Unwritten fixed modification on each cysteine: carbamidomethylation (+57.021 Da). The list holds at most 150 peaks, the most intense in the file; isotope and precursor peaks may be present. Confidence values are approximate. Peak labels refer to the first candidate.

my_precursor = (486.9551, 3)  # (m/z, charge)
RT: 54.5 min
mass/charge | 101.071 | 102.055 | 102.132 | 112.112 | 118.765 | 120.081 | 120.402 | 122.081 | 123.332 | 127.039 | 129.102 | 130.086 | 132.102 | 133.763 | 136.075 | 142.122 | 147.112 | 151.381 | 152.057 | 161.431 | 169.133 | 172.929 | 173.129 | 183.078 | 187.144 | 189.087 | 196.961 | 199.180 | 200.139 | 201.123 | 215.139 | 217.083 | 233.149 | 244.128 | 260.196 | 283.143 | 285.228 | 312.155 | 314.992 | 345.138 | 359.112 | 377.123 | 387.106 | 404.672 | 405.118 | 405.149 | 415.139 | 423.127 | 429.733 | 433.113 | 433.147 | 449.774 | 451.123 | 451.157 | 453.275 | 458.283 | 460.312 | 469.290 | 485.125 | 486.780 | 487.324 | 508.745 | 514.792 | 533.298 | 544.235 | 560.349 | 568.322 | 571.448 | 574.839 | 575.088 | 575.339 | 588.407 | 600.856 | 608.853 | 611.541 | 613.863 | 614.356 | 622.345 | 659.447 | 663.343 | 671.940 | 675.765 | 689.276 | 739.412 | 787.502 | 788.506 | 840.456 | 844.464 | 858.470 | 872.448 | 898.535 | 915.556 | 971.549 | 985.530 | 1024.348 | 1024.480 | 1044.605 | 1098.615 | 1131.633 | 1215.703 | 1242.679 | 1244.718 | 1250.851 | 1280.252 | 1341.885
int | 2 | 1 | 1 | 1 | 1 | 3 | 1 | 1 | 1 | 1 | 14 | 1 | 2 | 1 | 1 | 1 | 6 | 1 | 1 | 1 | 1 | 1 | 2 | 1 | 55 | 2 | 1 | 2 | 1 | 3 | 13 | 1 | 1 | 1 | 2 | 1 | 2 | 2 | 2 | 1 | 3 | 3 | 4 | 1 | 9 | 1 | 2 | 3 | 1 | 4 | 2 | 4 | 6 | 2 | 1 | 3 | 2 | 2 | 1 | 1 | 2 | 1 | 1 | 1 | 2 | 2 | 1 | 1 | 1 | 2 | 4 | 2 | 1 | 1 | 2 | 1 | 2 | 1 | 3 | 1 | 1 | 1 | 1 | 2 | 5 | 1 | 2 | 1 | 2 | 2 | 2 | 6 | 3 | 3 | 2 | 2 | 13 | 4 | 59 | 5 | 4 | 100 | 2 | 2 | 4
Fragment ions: y1 (147.11), y2 (260.20), y3++ (187.14), y4 (460.31), y5 (588.41), y6 (659.45), y7 (787.50), y8 (915.56), y8++ (458.28), y9 (1044.61), y10 (1131.63), y11 (1244.72), y12+++ (453.28), b2 (215.14), y1-H2O (129.10), y1-NH3 (130.09), y8-NH3 (898.54), y8-NH3++ (449.77), y11-H2O++ (613.86), IS-CO internal (173.13), SE-CO internal (189.09), AK internal (200.14), IS internal (201.12), SE internal (217.08), SEQ internal (345.14), imm(Q) (101.07), imm(E) (102.06), y7 isotope (788.51)
Top hit: TIISEQQAKSLLK 0.99
Modifications: none; Elemental formula: C64H115N17O21; Monoisotopic mass: 1457.8453 Da; Precursor mass error: -1.3 ppm; Explained intensity: 68%; Bond coverage: 12 of 12; Observed mass: 1457.843 Da; Residues whose order the peaks leave open: none

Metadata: Sample source (organism): Homo sapiens. A protease was not used on the sample before the peptides were measured. Instrument | Orbitrap Fusion Lumos.